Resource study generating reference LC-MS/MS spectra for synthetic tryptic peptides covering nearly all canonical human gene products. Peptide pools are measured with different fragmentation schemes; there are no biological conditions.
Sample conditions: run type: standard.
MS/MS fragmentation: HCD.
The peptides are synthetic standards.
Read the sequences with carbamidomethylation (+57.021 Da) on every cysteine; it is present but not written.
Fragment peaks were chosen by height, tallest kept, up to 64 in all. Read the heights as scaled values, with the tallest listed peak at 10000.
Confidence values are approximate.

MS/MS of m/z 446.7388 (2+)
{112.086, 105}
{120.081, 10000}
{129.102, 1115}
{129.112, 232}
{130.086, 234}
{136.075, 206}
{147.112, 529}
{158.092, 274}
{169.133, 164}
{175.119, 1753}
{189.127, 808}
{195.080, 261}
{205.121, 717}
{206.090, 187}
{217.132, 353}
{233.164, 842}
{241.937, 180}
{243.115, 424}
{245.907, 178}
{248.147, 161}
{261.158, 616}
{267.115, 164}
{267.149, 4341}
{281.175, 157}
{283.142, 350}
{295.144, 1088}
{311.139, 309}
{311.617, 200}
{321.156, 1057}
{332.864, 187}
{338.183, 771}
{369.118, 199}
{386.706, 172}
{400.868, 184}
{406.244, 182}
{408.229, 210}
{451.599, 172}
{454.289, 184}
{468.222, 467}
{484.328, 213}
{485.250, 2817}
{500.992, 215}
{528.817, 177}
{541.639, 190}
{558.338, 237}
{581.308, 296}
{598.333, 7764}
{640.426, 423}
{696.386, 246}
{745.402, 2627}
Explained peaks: 112.086 imm. R-NH3, 120.081 imm. F, 129.112 imm. R, 136.075 imm. Y, 158.092 y1-NH3, 175.119 y1, 233.164 internal-FL-CO, 261.158 internal-FL, 267.149 a2, 283.142 internal-FY-CO, 295.144 b2, 311.139 internal-FY, 321.156 y2-NH3, 338.183 y2, 408.229 b3, 468.222 y3-NH3, 485.250 y3, 581.308 y4-NH3, 598.333 y4, 745.402 y5
Match: FFLFYR
Match probability: 99%
Modifications: none | Calculated mass: 891.4643 Da | Precursor mass error: -1.4 ppm | Measured neutral mass: 891.463 Da